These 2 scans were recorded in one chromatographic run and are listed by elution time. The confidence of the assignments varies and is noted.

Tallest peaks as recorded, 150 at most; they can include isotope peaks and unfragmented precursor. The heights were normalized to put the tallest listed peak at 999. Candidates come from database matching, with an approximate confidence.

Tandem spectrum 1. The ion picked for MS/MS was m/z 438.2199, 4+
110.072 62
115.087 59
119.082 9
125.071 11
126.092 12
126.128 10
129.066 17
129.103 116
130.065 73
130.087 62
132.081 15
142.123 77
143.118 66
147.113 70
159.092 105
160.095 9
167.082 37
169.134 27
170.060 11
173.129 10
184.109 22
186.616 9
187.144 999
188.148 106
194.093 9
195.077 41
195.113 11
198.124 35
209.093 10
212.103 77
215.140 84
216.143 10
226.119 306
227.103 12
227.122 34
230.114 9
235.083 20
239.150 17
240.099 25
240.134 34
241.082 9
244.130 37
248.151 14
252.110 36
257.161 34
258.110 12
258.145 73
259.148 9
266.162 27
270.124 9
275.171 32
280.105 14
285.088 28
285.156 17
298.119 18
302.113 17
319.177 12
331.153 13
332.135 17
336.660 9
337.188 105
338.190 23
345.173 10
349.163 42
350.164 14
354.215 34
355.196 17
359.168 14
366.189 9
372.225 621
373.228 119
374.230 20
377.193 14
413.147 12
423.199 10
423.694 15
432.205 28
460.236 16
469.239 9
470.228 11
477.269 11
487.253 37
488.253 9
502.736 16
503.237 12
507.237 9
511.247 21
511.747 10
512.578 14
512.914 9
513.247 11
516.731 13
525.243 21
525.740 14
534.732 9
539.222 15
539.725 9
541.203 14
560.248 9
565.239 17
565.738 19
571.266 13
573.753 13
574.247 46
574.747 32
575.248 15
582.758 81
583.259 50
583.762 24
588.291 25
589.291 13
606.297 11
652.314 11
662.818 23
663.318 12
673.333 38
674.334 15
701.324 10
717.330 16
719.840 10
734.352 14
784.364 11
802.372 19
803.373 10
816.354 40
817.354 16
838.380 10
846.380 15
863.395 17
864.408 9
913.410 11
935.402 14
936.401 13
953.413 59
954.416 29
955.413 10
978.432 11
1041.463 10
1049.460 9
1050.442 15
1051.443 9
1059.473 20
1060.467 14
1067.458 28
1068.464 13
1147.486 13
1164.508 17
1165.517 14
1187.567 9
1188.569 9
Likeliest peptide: TIPNHKEQEWDPQK [99%]
Monoisotopic mass: 1748.8482 Da
Explained intensity: 65%
Neutral mass: 1748.850 Da
Marked peaks: y1 147.113 | y2 275.171 | y3 372.225 | y3^2 186.616 | y4 487.253 | y4^2 244.130 | y5 673.333 | y6 802.372 | y8 1059.473 | y9 1187.567 | y10^2 662.818 | y11^2 719.840 | y12^3 512.578 | b2 215.140 | y1-H2O 129.103 | y1-NH3 130.087 | y2-H2O 257.161 | y2-NH3 258.145 | y3-H2O 354.215 | y3-NH3 355.196 | y4-H2O 469.239 | y4-NH3 470.228 | y6-H2O 784.364 | y7-NH3 913.410 | y8-H2O 1041.463 | a2 187.144 | internal PN-CO 184.109 | internal PQ-CO 198.124 | internal PN 212.103 | internal PQ 226.119 | internal EQ-CO 230.114 | internal EQ-H2O 240.099 | internal NH 252.110 | internal EQ 258.110 | internal HK 266.162 | internal WD 302.113 | internal PNH 349.163 | internal PNHKE 606.297 | imm(H) 110.072 | imm(W) 159.092 | imm(W) 13C 160.095 | a2 13C 188.148 | b2 13C 216.143 | internal PQ 13C 227.122 | y2-NH3 13C 259.148 | internal PNH 13C 350.164 | y3 13C 373.228 | y3 13C2 374.230 | y4 13C 488.253 | y12^3 13C 512.914 | y12^3 13C2 513.247 | y10^2 13C 663.318 | y5 13C 674.334 | y6 13C 803.373 | y8 13C 1060.467 | y9 13C 1188.569

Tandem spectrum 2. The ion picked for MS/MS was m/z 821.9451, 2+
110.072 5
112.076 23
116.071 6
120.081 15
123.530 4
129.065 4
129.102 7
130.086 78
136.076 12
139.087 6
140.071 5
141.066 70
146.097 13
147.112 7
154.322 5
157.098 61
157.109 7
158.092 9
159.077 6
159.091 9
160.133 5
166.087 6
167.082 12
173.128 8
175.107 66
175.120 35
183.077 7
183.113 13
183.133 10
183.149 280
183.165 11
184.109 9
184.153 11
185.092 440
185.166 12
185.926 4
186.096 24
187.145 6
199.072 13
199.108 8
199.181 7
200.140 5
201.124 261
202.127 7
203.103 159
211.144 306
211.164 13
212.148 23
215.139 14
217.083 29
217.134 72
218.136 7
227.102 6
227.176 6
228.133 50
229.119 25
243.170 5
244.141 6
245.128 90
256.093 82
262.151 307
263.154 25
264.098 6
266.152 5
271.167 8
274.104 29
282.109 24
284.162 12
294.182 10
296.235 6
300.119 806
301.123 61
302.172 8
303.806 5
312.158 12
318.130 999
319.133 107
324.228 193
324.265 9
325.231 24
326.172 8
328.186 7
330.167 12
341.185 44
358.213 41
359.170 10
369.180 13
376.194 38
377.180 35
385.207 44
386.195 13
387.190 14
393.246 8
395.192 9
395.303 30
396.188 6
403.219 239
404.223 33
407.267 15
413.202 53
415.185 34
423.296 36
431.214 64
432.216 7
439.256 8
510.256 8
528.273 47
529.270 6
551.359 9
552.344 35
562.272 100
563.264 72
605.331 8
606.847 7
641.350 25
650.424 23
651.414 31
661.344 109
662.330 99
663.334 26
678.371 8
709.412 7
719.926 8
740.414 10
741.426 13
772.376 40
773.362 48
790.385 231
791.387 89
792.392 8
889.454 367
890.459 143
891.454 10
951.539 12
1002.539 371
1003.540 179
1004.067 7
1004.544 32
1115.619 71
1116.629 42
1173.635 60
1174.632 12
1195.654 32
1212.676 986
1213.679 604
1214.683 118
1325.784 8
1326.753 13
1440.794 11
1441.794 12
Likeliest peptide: TTDIPIIVQ(deam)VWNSR [55%] or TTDIPIIVQVWN(deam)SR [45%]
The peaks do not settle the modification site.
Neutral mass: 1641.876 Da
Marked peaks, taking the likeliest candidate: y1 175.120 | y2 262.151 | y3 376.194 | y4 562.272 | y5 661.344 | y6 790.385 | y7 889.454 | y8 1002.539 | y9 1115.619 | y10 1212.676 | y10^2 606.847 | y12 1440.794 | b2 203.103 | b3 318.130 | b4 431.214 | b6 641.350 | y1-H2O 157.109 | y1-NH3 158.092 | y2-H2O 244.141 | y3-NH3 359.170 | y6-H2O 772.376 | y6-NH3 773.362 | y10-NH3 1195.654 | b2-H2O 185.092 | b3-H2O 300.119 | b4-H2O 413.202 | b5-H2O 510.256 | a2 175.107 | a4 403.219 | internal IP-CO 183.149 | internal TD-H2O 199.072 | internal II-CO 199.181 | internal DI-CO 201.124 | internal IP 211.144 | internal TD 217.083 | internal II 227.176 | internal DI 229.119 | internal TDI-H2O 312.158 | internal IPI 324.228 | internal DIP 326.172 | internal VQ(deam)V 328.186 | internal TDI 330.167 | internal PIIV 423.296 | internal DIPI 439.256 | internal PIIVQ(deam) 552.344 | imm(W) 159.091 | internal IP-CO 13C 184.153 | b2-H2O 13C 186.096 | internal DI-CO 13C 202.127 | internal IP 13C 212.148 | y2 13C 263.154 | b3-H2O 13C 301.123 | b3 13C 319.133 | internal IPI 13C 325.231 | a4 13C 404.223 | b4 13C 432.216 | y6 13C 791.387 | y6 13C2 792.392 | y7 13C 890.459 | y8 13C 1003.540 | y8 13C2 1004.544 | y9 13C 1116.629 | y10 13C 1213.679 | y10 13C2 1214.683 | y12 13C 1441.794

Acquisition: The sample is from Homo sapiens. Digestion enzyme: trypsin. Fragmentation type: HCD.